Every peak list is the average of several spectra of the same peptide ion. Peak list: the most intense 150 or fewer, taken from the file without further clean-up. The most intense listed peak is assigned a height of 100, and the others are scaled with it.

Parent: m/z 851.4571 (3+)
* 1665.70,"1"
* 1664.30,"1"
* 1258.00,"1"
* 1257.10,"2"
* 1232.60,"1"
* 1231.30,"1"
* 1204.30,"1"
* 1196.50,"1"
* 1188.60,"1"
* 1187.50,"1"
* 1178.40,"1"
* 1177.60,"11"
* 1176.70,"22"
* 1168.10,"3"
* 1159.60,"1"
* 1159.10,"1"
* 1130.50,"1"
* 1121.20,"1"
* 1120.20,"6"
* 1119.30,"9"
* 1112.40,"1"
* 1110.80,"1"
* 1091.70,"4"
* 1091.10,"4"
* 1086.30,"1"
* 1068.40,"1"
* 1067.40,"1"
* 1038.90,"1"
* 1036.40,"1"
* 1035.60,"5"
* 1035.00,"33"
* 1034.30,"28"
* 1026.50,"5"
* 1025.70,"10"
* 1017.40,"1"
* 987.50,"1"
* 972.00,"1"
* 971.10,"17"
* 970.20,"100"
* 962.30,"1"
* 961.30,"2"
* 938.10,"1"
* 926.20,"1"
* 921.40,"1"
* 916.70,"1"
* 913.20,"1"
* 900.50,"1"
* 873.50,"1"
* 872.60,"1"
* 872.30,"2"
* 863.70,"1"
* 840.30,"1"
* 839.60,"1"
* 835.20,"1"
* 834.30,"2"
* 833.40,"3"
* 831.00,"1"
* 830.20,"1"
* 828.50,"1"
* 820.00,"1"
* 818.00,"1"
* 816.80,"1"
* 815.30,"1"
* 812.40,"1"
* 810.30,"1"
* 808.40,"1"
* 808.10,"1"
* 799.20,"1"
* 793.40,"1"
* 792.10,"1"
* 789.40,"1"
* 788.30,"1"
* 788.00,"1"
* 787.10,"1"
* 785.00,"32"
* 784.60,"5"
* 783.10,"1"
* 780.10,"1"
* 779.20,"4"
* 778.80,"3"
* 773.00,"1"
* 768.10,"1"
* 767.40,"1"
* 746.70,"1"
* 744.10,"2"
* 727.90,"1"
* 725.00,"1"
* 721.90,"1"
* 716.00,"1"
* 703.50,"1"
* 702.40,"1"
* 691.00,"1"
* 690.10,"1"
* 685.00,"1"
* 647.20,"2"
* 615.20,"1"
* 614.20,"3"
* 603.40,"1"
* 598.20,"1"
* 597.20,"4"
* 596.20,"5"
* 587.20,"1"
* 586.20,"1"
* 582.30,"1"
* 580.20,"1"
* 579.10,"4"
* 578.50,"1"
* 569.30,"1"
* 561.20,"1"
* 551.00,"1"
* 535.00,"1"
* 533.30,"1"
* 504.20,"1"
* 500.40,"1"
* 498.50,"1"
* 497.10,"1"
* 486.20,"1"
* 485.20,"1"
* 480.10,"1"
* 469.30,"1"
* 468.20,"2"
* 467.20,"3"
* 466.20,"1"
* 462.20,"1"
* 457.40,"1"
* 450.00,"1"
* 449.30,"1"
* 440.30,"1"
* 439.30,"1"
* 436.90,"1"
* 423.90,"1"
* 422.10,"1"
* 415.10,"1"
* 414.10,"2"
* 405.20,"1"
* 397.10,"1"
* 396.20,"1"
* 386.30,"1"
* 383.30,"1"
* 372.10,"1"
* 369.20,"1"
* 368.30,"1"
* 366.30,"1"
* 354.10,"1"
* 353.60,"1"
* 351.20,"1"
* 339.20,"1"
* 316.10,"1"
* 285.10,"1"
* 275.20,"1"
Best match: TVNGLEPVQQGEITVDGIVVNDKK
Estimated confidence: fairly high, 90%
Elemental formula: C110H186N30O39 | Monoisotopic mass: 2551.3493 Da | Backbone bonds with an ion: 5 of 23 | From protein: Glutamate/aspartate import ATP-binding protein GltL (gltL, P0AAG3) | Position in protein: 46-69 | Organism: Escherichia coli
Fragment annotation:
467.20,b5-H2O
596.20,b6-H2O
614.20,b6
615.20,b6 isotope
647.20,y18+++
785.00,y22+++
970.20,y18++
1035.00,y19++
1091.10,y20++
1119.30,y21++
1176.70,y22++

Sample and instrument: Sample species: Escherichia coli. The technique used to fragment the peptides was CID. Fragments were measured at unit resolution, so match them within 0.5 m/z.